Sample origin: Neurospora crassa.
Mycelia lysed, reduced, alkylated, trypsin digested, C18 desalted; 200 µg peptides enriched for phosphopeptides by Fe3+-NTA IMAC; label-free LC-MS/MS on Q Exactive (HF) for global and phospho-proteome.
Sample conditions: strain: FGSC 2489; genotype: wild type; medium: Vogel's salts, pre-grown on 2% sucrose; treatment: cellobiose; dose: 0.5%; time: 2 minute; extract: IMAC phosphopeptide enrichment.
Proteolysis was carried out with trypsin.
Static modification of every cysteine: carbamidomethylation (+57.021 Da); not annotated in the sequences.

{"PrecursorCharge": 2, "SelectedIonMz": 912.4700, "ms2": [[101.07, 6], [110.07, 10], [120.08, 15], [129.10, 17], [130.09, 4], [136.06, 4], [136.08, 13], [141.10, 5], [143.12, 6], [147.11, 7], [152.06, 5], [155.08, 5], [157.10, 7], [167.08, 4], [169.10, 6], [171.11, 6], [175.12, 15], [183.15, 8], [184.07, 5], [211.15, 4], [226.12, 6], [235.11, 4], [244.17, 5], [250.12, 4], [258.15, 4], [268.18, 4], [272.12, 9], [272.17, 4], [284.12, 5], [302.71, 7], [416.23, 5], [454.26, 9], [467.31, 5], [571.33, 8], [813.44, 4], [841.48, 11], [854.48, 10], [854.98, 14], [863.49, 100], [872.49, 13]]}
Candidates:
- KRLS[Phospho]LASSTGPTPTTAR [15%]
- KRLSLASSTGPT[Phospho]PTTAR [15%]
- KRLSLASS[Phospho]TGPTPTTAR [10%]
- KRLSLAS[Phospho]STGPTPTTAR [10%]
- other [50%]
Fragment assignments (first sequence): 175.12 (y1), 268.18 (b2-NH3), 467.31 (b4-H3PO4), 863.49 (prec-H3PO4 2+)